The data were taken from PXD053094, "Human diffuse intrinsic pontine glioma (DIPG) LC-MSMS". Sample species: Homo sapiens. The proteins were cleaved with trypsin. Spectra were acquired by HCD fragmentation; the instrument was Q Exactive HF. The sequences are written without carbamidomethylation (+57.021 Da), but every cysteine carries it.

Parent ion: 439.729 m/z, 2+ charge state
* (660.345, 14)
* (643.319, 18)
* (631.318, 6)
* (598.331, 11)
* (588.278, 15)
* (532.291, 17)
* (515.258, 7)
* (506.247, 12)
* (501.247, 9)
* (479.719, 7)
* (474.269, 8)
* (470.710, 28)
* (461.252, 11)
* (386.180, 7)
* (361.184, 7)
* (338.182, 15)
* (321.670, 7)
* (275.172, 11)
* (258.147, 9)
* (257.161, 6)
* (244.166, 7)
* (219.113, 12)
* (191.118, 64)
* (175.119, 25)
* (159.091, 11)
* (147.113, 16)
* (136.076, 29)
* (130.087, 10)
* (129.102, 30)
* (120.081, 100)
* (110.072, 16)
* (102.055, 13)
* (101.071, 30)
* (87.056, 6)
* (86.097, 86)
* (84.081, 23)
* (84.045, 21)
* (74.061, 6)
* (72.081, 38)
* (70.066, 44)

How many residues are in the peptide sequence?
A total of 7 residues.

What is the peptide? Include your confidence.
AFQAWQK [near certain, 99%]

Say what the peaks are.
mz,ion
147.113,y1
275.172,y2
461.252,y3
532.291,y4
660.345,y5
219.113,b2
129.102,y1-H2O
130.087,y1-NH3
257.161,y2-H2O
258.147,y2-NH3
515.258,y4-NH3
643.319,y5-NH3
191.118,a2
386.180,internal QAW
84.045,imm. Q-NH3
84.081,imm. K-NH3
101.071,imm. Q
120.081,imm. F
159.091,imm. W